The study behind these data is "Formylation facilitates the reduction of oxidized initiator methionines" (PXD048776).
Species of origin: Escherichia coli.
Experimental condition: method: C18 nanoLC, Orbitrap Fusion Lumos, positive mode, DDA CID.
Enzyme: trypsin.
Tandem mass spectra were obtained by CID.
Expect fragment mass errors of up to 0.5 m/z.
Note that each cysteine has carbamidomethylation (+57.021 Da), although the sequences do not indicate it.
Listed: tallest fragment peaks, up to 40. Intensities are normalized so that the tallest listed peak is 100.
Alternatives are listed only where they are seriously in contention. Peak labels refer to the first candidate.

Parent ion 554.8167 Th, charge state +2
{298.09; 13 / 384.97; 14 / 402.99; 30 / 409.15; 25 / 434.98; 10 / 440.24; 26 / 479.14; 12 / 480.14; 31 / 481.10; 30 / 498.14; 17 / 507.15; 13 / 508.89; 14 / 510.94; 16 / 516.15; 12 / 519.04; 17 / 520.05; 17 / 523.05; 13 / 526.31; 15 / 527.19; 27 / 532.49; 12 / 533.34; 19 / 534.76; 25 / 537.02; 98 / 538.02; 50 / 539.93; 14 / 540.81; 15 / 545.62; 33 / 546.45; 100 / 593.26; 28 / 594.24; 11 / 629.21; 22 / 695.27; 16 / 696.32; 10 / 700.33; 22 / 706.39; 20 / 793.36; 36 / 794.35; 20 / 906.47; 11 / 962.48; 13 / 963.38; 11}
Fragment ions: 793.36 = y7 | 545.62 = precursor-H2O++ | 480.14 = y4 | 402.99 = b4 | 593.26 = y5 | 409.15 = y3 | 629.21 = b6 | 700.33 = b7 | 706.39 = y6 | 794.35 = y7 isotope | 498.14 = b5-H2O | 384.97 = b4-H2O | 298.09 = b3-H2O | 962.48 = b9 | 516.15 = b5 | 906.47 = y8 | 594.24 = y5 isotope
Possible sequences:
#1 DSLSLLAYVK: firm
Calculated monoisotopic mass: 1107.6176 Da | Precursor error: +1.1 ppm | Bonds covered: 7 of 9 | Taxon: Escherichia coli